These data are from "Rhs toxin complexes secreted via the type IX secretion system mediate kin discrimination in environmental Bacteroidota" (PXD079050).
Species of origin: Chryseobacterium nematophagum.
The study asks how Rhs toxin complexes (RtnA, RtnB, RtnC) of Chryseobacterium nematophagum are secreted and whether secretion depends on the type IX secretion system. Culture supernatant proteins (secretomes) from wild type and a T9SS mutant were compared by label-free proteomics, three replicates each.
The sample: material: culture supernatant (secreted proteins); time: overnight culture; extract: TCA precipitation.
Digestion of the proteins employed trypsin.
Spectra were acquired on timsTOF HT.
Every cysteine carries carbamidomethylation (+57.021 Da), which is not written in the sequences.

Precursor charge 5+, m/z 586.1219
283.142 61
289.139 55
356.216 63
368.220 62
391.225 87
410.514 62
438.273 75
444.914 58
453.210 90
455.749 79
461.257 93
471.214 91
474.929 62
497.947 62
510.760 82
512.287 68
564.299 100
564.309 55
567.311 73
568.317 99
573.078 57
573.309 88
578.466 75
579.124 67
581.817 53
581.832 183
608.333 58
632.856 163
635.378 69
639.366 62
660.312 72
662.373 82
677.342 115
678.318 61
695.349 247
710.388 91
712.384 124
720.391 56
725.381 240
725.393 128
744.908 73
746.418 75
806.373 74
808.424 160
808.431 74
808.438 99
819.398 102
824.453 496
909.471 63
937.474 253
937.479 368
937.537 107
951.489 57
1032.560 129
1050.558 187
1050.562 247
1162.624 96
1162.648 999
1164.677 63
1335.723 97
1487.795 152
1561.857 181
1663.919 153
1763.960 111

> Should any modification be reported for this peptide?
No, there is none to report.

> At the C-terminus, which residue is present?
Lysine, i.e. K.

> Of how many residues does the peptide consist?
Residues: 26.

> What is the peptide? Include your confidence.
HKENSVIEIITTASQIPQIVGTEYKK
Match probability: 0.99
Also possible: none

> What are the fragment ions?
356.216	IEI internal
438.273	y3
567.311	y4
581.832	y10 2+
632.856	b11 2+
677.342	b6-H2O
678.318	b6-NH3
695.349	b6
725.381	y6
808.431	b7
824.453	y7
937.474	b8
937.537	y8
1032.560	b9-H2O
1050.558	b9
1162.648	y10
1561.857	y14
1763.960	y16

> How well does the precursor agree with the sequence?
The calculated m/z equals 586.1235; accordingly, the error equals -2.7 ppm.

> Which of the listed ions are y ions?
y3, y4, y6, y7, y8, y10, y14 and y16.